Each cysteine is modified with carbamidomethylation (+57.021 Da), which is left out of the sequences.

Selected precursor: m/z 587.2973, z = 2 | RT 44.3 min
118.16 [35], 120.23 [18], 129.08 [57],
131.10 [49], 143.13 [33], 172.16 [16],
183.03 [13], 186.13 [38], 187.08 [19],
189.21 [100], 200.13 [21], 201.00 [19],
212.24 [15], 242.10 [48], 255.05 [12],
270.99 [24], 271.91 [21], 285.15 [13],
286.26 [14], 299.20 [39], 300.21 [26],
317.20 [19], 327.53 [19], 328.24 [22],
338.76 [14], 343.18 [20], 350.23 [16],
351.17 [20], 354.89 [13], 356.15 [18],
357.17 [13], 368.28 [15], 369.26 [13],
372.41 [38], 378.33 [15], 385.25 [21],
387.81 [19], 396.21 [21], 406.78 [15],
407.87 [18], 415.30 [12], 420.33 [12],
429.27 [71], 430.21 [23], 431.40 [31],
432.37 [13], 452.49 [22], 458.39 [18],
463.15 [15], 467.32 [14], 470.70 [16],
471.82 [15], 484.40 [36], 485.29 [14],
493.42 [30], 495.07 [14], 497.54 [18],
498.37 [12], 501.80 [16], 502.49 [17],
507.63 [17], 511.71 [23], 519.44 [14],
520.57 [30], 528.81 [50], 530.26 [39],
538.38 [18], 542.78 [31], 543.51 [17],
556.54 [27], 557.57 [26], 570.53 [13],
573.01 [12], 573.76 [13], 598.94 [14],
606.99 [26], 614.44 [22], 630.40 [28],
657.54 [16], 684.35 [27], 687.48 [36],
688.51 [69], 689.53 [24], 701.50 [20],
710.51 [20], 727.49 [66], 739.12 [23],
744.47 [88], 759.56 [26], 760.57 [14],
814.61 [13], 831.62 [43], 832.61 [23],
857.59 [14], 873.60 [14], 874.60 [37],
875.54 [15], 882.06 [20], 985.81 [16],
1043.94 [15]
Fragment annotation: none made
Hits: unidentified

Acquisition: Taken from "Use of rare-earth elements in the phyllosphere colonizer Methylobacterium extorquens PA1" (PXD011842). The origin of the sample is Methylorubrum extorquens PA1. Sample details: strain: PA1; material: bacterial cells. The peptides come from proteins digested with trypsin. Measured on Orbitrap Fusion (HCD). Expect fragment mass errors of up to 0.5 m/z.